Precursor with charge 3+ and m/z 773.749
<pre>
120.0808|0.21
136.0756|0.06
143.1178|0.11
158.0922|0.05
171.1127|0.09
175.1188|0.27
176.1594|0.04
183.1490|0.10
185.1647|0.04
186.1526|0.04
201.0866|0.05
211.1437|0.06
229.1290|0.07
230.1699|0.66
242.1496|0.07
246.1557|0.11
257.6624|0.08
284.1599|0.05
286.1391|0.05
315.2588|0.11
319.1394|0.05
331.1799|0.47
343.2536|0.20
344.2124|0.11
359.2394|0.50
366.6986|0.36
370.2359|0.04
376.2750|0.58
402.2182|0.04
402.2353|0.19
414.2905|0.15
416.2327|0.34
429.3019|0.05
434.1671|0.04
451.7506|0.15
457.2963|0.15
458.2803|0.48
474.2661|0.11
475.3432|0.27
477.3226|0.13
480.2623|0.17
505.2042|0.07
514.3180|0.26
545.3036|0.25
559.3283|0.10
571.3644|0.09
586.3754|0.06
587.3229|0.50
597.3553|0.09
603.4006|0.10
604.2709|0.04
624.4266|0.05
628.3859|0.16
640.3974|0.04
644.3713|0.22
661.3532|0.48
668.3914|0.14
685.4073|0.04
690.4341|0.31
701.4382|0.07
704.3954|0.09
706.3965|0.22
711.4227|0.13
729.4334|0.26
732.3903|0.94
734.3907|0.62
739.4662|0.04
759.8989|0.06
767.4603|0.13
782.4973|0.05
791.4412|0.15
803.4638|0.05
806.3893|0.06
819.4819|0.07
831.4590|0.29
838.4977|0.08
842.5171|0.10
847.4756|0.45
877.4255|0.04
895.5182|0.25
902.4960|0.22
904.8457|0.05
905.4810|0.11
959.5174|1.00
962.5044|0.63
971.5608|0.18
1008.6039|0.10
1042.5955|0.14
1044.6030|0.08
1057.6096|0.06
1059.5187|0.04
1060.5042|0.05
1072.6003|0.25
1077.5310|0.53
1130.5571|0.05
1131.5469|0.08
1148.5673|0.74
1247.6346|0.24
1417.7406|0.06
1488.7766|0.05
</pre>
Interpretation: [TMT6plex]-NIGM[Oxidation]AVAGLVADGNFVADIAR
Chance of being right: 0.99
Runners-up: n/a
Modified residues: a TMT 6/10/11-plex tag on the N-terminus and oxidation on M4
Molecular formula: C98[13C]4H168N27[15N]O31S
Theoretical neutral mass: 2318.2256 Da
Share of listed intensity explained: 55%
Protein's organism: Drosophila melanogaster
Residues whose order the peaks leave open: none
Fragment annotation: 120.0808 [F immonium] | 143.1178 [int. IG-CO] | 158.0922 [y1-NH3] | 171.1127 [int. IG] | 175.1188 [y1] | 229.1290 [y2-NH3] | 230.1699 [tag ion] | 242.1496 [int. AVA] | 246.1557 [y2] | 286.1391 [int. VAD] | 319.1394 [int. GNF] | 344.2124 [b1] | 359.2394 [y3] | 429.3019 [a2] | 434.1671 [int. DGNF] | 457.2963 [b2] | 474.2661 [y4] | 514.3180 [b3] | 545.3036 [y5] | 597.3553 [b4-CH4SO] | 644.3713 [y6] | 661.3532 [b4] | 668.3914 [b5-CH4SO] | 704.3954 [a5] | 732.3903 [b5] | 767.4603 [b6-CH4SO] | 791.4412 [y7] | 803.4638 [a6] | 831.4590 [b6] | 838.4977 [b7-CH4SO] | 895.5182 [b8-CH4SO] | 902.4960 [b7] | 905.4810 [y8] | 959.5174 [b8] | 962.5044 [y9] | 1008.6039 [b9-CH4SO] | 1044.6030 [a9] | 1059.5187 [y10-H2O] | 1060.5042 [y10-NH3] | 1072.6003 [b9] | 1077.5310 [y10] | 1130.5571 [y11-H2O] | 1131.5469 [y11-NH3] | 1148.5673 [y11] | 1247.6346 [y12] | 1417.7406 [y14] | 1488.7766 [y15]

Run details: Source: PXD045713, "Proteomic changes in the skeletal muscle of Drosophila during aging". The sample derives from Drosophila melanogaster. Conditions of this sample: run type: fraction series; strain: w1118; material: thorax (skeletal muscle), male; mixed conditions: age 1 week and 8 weeks; fraction: 6. The sample was digested using trypsin. MS2 spectra: HCD, acquired on Orbitrap Fusion.